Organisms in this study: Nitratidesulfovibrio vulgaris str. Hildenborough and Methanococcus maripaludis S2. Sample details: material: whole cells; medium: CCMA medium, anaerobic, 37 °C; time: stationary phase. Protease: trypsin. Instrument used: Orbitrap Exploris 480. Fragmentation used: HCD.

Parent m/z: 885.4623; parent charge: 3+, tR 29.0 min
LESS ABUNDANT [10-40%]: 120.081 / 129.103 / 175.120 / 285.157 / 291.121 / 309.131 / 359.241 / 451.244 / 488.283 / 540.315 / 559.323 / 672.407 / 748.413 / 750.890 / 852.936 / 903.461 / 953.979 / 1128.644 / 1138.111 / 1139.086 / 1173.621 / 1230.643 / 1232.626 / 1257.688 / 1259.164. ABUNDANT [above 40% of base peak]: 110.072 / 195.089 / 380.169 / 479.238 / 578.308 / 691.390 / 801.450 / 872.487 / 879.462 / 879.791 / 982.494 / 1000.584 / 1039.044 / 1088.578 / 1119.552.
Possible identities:
  HGNAVVIGTTGFNEEQKAELAELAR - 0.99
Modified residues: none; Formula: C114H184N34O39; Monoisotopic mass: 2653.3460 Da; Share of listed intensity explained: 91%; Bonds covered: 21 of 24; Source protein: 4-hydroxy-tetrahydrodipicolinate reductase (dapB, Q72BM6); Location: 85-109; Order not shown by the fragments: G11-F12, N13-E14, L23-A24
Fragment ions: Imm-H = 110.072, Imm-F = 120.081, y1+ = 175.120, b2+ = 195.089, int(NAV) = 285.157, b3-H2O+ = 291.121, b3+ = 309.131, y3+ = 359.241, b4+ = 380.169, a5+ = 451.244, b5+ = 479.238, y4+ = 488.283, y5+ = 559.323, b6+ = 578.308, y6+ = 672.407, b7+ = 691.390, b8+ = 748.413, y13++ = 750.890, y7+ = 801.450, y15++ = 852.936, y8+ = 872.487, p-H2O+++ = 879.462, p-NH3+++ = 879.791, y16++ = 903.461, y17++ = 953.979, y18++ = 982.494, y9+ = 1000.584, y19++ = 1039.044, y20++ = 1088.578, y10+ = 1128.644, y21++ = 1138.111, y22++ = 1173.621, y23++ = 1230.643, y11+ = 1257.688, y24++ = 1259.164